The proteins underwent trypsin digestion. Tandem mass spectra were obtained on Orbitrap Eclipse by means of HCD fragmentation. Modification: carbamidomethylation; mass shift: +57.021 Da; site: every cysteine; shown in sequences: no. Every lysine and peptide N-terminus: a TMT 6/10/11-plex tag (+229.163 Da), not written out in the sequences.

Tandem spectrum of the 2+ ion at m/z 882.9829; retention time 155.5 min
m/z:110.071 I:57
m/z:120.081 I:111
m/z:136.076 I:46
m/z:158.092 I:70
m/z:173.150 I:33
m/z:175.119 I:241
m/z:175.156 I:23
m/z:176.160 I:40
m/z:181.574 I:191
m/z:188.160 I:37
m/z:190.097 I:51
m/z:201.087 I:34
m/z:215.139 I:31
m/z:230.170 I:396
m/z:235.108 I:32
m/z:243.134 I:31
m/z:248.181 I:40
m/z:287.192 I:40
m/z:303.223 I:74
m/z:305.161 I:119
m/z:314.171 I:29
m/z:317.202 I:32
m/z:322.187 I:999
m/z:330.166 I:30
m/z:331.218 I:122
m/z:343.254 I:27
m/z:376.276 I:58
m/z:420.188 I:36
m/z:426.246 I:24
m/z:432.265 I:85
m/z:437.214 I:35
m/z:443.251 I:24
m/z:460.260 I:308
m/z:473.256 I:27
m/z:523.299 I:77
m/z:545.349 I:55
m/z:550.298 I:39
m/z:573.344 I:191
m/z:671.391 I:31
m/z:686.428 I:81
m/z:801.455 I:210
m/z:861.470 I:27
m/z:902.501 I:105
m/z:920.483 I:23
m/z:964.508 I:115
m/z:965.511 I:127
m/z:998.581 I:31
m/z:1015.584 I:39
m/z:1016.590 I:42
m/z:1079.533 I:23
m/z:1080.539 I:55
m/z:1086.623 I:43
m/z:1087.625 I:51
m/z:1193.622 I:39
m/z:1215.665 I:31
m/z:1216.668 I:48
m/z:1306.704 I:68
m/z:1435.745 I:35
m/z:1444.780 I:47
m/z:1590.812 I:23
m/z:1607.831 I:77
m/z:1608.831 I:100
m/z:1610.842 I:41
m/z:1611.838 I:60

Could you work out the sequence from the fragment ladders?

With a charge of 2+, the precursor at m/z 882.9829 amounts to 1763.951 Da as a neutral molecule.

Beginning at water plus a proton (19.018), read the y ions from the C-terminus:
y1 175.119: +156.101 = R
y2 322.187: +147.068 = F
y3 437.214: +115.027 = D
y4 550.298: +113.084 = L/I
y 964.508: +414.210 = an unresolved gap
y 1079.533: +115.025 = D
What is left from the last y ion to MH+: 685.43 = an unresolved gap

Reading the b ions from the N-terminus, with a proton (1.007) as the start:
b1 331.218: +330.211 = T with the terminal +229.16
b2 460.260: +129.042 = E
b3 573.344: +113.084 = L/I
b4 686.428: +113.084 = L/I
b5 801.455: +115.027 = D
b6 902.501: +101.046 = T
b7 1015.584: +113.083 = L/I
b8 1086.623: +71.039 = A
b9 1215.665: +129.042 = E

The peptide in the match is TELLDTLAEIDFR, at 1763.951 Da by calculation. The ladders do not distinguish L from I.

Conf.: near certain
Peak identities: immonium F 120.081; y1-NH3 158.092; y1 175.119; int(AE) 201.087; int(TL) 215.139; intact tag 230.170; int(EL) 243.134; a1 303.223; y2-NH3 305.161; int(LAE) 314.171; y2 322.187; int(LDT) 330.166; b1 331.218; y3-NH3 420.188; a2 432.265; y3 437.214; int(LLDT) 443.251; b2 460.260; a3 545.349; y4 550.298; b3 573.344; b4 686.428; b5 801.455; b6 902.501; y8 964.508; y8 M+1 965.511; b7 1015.584; b7 M+1 1016.590; y9 1079.533; b8 1086.623; b8 M+1 1087.625; b9 1215.665